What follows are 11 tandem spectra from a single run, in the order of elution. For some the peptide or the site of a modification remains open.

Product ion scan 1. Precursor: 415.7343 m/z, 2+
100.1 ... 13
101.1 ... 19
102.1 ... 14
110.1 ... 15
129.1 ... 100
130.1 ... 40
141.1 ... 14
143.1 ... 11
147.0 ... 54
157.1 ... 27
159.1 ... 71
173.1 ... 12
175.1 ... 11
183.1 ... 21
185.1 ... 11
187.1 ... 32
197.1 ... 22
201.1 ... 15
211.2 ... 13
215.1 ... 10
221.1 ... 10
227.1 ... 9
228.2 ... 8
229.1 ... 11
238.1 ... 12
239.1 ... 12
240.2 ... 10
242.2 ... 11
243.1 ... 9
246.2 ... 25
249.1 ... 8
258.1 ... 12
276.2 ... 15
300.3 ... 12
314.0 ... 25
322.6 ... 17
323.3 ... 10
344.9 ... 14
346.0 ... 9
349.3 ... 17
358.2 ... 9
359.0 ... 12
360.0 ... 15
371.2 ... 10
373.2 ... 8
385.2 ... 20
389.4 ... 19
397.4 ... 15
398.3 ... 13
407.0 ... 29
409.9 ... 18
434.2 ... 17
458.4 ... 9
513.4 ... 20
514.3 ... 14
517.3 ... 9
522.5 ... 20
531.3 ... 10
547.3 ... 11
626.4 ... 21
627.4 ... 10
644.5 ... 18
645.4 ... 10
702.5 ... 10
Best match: EAIQELK
Certainty: 35%
Other possibilities: AAVEDVVK (25%)
Different peptides fit this precursor.
Matched peaks, taking the likeliest candidate: 129.1 [y1-H2O], 147.0 [y1], 173.1 [a2], 201.1 [b2], 314.0 [b3], 389.4 [y3], 517.3 [y4]

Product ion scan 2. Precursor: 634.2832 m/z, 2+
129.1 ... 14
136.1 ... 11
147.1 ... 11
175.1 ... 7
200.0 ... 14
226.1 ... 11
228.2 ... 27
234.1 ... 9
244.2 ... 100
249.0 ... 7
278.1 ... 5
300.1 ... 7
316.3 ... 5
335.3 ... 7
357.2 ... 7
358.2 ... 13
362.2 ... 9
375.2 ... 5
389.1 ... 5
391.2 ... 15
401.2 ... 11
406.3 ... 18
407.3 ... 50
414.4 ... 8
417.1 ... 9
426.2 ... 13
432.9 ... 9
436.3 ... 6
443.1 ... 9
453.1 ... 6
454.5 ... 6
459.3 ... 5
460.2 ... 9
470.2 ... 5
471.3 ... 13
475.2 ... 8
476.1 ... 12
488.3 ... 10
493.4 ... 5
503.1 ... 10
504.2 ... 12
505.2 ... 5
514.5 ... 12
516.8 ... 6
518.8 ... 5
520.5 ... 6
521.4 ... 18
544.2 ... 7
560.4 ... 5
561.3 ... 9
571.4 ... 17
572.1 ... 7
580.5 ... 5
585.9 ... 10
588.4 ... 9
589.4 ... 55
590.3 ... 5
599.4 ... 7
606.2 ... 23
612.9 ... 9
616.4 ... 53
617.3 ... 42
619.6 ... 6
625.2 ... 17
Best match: unknown

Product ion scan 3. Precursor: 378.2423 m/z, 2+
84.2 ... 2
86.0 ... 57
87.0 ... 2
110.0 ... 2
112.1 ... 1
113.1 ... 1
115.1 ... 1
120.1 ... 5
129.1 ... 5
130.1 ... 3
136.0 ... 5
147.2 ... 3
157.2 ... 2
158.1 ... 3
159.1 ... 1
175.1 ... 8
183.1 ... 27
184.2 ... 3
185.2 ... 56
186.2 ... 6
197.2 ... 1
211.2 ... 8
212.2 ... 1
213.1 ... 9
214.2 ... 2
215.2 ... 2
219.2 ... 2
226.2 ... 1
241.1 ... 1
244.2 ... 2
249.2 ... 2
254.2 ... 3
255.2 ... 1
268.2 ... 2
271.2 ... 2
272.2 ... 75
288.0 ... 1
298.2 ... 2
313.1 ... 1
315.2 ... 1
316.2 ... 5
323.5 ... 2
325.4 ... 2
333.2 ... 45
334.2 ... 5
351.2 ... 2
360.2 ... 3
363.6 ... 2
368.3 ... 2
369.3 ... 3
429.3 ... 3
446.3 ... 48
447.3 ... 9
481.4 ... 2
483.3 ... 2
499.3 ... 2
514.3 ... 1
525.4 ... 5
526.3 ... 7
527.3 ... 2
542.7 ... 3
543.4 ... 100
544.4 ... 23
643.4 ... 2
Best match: VIPLGTR
Certainty: 75%
Matched peaks: 86.0 [imm. L/I], 158.1 [y1-NH3], 175.1 [y1], 185.2 [a2], 213.1 [b2], 272.2 [y5²⁺], 316.2 [y3-NH3], 333.2 [y3], 369.3 [parent-H2O²⁺], 429.3 [y4-NH3], 446.3 [y4], 447.3 [y4 13C], 525.4 [y5-H2O], 526.3 [y5-NH3], 527.3 [y5-NH3 13C], 543.4 [y5], 544.4 [y5 13C]

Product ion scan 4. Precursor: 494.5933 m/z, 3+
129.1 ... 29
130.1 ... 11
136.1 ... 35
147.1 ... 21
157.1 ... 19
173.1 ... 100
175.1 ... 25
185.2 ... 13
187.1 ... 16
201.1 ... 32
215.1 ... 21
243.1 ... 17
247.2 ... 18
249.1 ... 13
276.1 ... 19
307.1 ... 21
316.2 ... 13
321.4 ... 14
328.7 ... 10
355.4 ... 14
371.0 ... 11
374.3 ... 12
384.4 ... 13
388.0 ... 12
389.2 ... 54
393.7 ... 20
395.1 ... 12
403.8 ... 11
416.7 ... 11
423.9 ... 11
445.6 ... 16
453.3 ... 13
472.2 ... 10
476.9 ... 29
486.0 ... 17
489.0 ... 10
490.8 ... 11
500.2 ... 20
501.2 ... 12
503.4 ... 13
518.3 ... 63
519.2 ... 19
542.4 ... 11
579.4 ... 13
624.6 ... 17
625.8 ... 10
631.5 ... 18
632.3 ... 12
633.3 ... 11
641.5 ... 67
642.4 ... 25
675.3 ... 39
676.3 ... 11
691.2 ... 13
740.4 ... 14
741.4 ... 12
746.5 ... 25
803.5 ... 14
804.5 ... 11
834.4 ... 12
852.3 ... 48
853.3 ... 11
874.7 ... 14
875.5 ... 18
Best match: unidentified

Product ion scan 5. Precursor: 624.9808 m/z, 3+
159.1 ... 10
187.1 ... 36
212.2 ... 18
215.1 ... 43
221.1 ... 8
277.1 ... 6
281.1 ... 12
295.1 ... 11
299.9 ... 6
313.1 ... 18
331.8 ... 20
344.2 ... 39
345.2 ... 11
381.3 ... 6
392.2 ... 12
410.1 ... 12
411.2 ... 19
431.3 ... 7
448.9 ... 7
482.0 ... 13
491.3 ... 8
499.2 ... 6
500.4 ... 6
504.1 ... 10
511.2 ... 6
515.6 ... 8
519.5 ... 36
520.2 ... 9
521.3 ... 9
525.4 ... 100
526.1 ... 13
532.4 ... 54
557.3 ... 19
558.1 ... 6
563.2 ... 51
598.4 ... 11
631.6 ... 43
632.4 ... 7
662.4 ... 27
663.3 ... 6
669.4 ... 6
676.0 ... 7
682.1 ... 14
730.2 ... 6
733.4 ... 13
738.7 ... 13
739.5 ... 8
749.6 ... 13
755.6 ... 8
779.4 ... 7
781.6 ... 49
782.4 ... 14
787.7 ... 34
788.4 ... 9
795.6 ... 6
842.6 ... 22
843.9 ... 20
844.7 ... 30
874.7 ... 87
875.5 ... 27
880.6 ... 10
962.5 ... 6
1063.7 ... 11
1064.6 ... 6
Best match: unknown

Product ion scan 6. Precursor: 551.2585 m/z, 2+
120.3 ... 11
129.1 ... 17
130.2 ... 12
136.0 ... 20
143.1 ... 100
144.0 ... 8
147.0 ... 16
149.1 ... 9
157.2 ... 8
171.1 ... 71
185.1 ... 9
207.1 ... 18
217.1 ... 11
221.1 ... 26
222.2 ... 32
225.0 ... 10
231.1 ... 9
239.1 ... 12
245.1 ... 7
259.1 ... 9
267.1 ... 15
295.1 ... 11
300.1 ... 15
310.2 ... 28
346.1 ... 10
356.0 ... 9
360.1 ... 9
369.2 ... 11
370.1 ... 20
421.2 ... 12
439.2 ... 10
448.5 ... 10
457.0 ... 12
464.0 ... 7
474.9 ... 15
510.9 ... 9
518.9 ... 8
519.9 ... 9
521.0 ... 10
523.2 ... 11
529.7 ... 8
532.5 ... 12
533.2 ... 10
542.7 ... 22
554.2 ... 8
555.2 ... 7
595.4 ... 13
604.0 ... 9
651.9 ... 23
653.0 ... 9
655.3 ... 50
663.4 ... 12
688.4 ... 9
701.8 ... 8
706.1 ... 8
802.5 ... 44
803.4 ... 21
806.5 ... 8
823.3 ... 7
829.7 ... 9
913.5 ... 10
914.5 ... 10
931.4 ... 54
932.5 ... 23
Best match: no peptide assigned

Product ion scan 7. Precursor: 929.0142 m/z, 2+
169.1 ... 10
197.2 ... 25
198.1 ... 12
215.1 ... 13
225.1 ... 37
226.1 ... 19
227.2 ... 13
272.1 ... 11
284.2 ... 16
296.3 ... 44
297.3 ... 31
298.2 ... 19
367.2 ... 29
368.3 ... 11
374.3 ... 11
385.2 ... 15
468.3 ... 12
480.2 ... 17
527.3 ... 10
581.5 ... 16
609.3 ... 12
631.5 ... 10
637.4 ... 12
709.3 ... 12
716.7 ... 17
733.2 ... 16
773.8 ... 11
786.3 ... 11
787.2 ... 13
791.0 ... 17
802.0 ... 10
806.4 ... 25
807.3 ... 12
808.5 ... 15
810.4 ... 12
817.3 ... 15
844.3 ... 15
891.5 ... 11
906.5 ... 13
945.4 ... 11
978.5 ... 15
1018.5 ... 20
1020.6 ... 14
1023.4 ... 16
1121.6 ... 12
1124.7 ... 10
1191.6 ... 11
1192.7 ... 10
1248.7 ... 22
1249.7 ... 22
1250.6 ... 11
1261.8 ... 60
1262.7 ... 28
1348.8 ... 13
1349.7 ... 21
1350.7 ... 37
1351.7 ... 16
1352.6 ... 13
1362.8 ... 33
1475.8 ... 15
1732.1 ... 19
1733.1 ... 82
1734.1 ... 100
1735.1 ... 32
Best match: no confident match

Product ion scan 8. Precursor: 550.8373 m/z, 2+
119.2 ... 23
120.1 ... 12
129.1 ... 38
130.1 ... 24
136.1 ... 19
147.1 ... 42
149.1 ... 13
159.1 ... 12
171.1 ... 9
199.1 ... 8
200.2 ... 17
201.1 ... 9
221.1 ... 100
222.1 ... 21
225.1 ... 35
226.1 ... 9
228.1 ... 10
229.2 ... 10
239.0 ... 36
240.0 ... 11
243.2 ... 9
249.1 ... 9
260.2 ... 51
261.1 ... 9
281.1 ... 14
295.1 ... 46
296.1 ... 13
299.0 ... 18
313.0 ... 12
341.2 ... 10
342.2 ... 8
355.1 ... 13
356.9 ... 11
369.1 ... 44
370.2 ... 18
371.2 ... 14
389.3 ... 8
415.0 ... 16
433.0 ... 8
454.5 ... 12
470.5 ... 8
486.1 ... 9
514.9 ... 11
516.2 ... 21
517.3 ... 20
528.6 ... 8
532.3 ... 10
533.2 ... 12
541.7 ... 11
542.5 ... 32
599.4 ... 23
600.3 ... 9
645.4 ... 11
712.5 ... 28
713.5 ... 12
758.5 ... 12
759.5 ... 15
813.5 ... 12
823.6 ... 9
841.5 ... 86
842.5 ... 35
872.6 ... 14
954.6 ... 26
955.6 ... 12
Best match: DILKENKLK
Certainty: 90%
Calculated monoisotopic mass: 1099.6601 Da
Error: -0.1 ppm
Matched intensity: 33%
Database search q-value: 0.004
Matched peaks: 129.1 [y1-H2O], 147.1 [y1], 229.2 [b2], 243.2 [y2-NH3], 260.2 [y2], 342.2 [b3], 470.5 [b4], 599.4 [b5], 600.3 [b5 13C], 759.5 [y6], 813.5 [a7], 823.6 [b7-H2O], 841.5 [b7], 842.5 [b7 13C], 872.6 [y7], 954.6 [b8], 955.6 [b8 13C]

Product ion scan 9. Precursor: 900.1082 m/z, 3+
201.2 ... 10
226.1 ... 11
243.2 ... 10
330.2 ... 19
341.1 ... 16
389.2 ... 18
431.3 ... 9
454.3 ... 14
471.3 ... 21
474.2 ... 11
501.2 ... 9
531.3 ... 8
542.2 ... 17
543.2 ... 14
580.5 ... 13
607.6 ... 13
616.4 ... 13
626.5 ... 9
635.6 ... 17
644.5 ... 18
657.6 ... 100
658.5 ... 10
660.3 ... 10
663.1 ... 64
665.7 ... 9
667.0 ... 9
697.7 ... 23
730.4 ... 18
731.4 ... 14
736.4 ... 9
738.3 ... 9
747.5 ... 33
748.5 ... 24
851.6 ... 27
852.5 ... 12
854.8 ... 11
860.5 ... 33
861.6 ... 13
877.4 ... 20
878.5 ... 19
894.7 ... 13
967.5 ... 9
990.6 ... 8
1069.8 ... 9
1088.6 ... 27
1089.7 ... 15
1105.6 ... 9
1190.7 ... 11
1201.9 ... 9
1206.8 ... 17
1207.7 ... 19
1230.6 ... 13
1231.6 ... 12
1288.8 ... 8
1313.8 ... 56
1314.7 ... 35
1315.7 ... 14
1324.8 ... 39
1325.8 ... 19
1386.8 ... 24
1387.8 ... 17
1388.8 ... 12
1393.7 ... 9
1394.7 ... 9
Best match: GNFNPKGEVTDAYVTDLFNNLNQK
Certainty: 99%
Calculated monoisotopic mass: 2697.3035 Da
Error: -0.3 ppm
Matched intensity: 21%
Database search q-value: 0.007
Matched peaks: 389.2 [y3], 580.5 [b11²⁺], 616.4 [y5], 697.7 [b13²⁺], 730.4 [y6], 854.8 [b16²⁺], 877.4 [y7], 990.6 [y8], 1088.6 [y9-NH3], 1089.7 [y9-NH3 13C], 1105.6 [y9], 1190.7 [y21²⁺], 1206.8 [y10], 1230.6 [b12], 1231.6 [b12 13C], 1393.7 [b13], 1394.7 [b13 13C]

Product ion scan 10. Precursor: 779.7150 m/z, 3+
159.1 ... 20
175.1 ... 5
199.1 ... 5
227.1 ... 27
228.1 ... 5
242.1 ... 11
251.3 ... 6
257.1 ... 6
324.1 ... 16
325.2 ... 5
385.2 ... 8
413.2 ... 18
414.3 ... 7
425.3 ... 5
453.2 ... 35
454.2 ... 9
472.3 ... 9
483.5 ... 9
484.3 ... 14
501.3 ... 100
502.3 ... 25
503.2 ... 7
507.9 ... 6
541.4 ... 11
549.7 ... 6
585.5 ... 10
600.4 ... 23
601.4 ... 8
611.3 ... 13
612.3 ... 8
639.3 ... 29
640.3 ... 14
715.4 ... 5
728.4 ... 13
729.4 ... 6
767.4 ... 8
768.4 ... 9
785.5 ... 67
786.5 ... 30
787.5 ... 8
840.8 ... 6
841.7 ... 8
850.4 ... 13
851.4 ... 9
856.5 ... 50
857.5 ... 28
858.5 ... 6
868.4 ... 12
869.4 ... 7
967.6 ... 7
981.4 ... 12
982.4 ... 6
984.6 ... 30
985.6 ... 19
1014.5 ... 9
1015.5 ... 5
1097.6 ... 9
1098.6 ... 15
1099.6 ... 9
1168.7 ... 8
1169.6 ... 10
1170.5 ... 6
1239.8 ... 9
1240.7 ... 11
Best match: (-17.03)-QDPEWQTMVAALQAGQVPTQR
Certainty: 99%
Calculated monoisotopic mass: 2336.1219 Da
Error: +0.5 ppm
Matched intensity: 78%
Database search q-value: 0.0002
Matched peaks: 159.1 [imm. W], 175.1 [y1], 199.1 [a2], 227.1 [b2], 251.3 [y4²⁺], 324.1 [b3], 425.3 [a4], 453.2 [b4], 454.2 [b4 13C], 484.3 [y4-NH3], 501.3 [y4], 502.3 [y4 13C], 585.5 [b10²⁺], 600.4 [y5], 601.4 [y5 13C], 611.3 [a5 or y12-H2O²⁺], 639.3 [b5], 640.3 [b5 13C], 728.4 [y6], 729.4 [y6 13C], 767.4 [b6], 785.5 [y7], 786.5 [y7 13C], 850.4 [b7-H2O or y16²⁺], 856.5 [y8], 857.5 [y8 13C], 868.4 [b7], 981.4 [b8-H2O], 984.6 [y9], 985.6 [y9 13C], 1097.6 [y10], 1098.6 [b9], 1099.6 [b9 13C], 1168.7 [y11], 1169.6 [b10], 1170.5 [b10 13C], 1239.8 [y12], 1240.7 [b11]

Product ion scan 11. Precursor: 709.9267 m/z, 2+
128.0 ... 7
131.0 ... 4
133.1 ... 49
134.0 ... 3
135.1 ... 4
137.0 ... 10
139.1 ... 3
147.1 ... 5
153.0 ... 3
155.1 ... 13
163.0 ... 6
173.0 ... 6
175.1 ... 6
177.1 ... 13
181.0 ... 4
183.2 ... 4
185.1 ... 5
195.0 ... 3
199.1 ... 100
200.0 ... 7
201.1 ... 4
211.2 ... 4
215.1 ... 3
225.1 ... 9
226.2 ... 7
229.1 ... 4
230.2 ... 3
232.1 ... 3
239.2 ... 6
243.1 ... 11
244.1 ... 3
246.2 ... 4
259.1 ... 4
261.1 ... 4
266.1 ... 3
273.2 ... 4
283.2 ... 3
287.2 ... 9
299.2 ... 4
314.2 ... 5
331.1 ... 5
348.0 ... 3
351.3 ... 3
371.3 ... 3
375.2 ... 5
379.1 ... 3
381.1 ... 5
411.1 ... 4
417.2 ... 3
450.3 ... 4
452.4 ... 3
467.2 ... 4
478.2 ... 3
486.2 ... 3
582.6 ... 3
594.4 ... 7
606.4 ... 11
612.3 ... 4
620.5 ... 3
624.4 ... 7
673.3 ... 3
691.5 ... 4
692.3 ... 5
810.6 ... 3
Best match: unidentified

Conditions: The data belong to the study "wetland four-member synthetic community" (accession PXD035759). The proteins were cleaved with trypsin. Run on LTQ Orbitrap Elite, fragmented with HCD. Fragment tolerance: 0.5 m/z.